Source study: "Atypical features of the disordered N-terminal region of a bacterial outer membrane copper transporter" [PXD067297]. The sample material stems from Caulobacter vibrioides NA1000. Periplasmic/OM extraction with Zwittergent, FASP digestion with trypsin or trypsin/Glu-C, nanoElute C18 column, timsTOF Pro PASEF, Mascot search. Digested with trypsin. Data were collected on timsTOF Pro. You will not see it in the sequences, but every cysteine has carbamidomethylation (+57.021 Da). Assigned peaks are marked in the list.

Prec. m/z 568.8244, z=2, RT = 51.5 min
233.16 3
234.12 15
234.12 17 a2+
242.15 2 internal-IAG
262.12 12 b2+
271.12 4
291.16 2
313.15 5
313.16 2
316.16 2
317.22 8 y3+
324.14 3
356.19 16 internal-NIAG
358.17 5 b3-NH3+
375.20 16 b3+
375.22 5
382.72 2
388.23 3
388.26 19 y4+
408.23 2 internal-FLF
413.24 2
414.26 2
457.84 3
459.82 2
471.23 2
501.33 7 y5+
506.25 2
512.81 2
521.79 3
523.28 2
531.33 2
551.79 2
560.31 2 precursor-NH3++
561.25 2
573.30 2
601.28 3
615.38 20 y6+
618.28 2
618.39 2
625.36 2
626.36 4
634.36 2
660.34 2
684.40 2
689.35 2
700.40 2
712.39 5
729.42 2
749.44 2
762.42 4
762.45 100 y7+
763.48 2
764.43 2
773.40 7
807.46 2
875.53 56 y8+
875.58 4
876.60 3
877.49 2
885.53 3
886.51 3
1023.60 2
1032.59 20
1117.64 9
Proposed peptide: NFLFNIAGLK (prob. 0.99)
Modified residues: none; Formula: C55H85N13O13; Calculated monoisotopic mass: 1135.6390 Da; Protein: GMP synthase [glutamine-hydrolyzing] (guaA, B8GVI7); Location: 191-200; Organism: Caulobacter vibrioides; Observed mass: 1135.634 Da; Residues the ladder does not order: N1-F2, G8-K10